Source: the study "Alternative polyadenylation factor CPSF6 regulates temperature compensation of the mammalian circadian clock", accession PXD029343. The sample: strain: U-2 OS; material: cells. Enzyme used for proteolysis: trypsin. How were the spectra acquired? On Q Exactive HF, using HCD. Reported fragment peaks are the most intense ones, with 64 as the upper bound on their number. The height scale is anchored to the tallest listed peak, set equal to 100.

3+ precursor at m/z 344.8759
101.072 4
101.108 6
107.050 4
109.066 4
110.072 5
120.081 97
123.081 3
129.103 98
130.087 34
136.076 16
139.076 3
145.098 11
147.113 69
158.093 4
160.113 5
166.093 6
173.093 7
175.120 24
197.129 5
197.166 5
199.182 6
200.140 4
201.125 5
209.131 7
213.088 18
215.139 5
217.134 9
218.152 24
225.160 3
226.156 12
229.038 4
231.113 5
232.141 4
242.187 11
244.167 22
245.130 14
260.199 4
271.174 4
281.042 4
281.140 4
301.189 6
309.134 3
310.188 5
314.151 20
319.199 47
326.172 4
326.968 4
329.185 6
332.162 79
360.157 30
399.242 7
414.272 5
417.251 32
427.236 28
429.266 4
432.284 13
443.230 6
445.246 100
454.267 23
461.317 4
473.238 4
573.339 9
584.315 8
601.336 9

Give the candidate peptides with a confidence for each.
KLPDFLTAK, 99%

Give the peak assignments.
[(147.113, "y1 +K"), (218.152, "y2 +A"), (319.199, "y3 +T"), (432.284, "y4 +L"), (242.187, "b2 +KL"), (454.267, "b4 +PD"), (601.336, "b5 +F"), (129.103, "y1-H2O"), (130.087, "y1-NH3"), (200.140, "y2-H2O"), (201.125, "y2-NH3"), (301.189, "y3-H2O"), (414.272, "y4-H2O"), (225.160, "b2-NH3"), (584.315, "b5-NH3"), (101.108, "a1"), (573.339, "a5"), (326.172, "internal-LPD"), (360.157, "internal-PDF"), (473.238, "internal-LPDF"), (120.081, "immonium F")]